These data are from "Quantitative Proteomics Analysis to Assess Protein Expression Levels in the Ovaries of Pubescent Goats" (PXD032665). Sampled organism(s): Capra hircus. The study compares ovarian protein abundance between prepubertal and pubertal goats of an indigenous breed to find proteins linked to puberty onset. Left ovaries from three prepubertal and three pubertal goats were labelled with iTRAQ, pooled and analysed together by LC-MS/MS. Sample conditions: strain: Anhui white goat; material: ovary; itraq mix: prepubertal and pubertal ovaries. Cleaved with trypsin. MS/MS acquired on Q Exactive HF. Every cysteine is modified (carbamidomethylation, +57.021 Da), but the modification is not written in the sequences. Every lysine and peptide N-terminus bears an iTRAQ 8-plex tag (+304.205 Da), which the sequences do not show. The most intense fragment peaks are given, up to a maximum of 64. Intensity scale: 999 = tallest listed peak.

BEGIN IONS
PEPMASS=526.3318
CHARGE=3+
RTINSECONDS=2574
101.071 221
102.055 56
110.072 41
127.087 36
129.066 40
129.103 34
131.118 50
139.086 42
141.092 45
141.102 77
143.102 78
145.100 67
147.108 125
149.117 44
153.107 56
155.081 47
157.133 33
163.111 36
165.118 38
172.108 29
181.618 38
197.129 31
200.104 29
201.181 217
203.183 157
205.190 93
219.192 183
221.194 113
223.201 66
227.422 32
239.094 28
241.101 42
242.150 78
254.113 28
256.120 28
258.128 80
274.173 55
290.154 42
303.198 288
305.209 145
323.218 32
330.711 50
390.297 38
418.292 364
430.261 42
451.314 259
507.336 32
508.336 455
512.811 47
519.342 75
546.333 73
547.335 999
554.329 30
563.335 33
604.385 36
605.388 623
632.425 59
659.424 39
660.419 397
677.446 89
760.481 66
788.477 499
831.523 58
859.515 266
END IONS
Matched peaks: 547.34 b2, 605.39 y3, 788.48 b4, 508.34 y2, 660.42 b3, 418.29 b1, 303.20 y3(2+), 859.52 b5, 451.31 y1, 101.07 imm(Q), 305.21 whole tag, 242.15 int. LQ, 519.34 a2, 760.48 a4, 632.43 a3, 831.52 a5, 102.06 imm(E), 155.08 int. PG, 390.30 a1, 127.09 int. PG-CO
Top hit: LELQAIPGK
Confidence: confident
Modified residues: only the fixed ones; Calculated mass: 1575.9810 Da; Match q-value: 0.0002; Observed mass: 1575.974 Da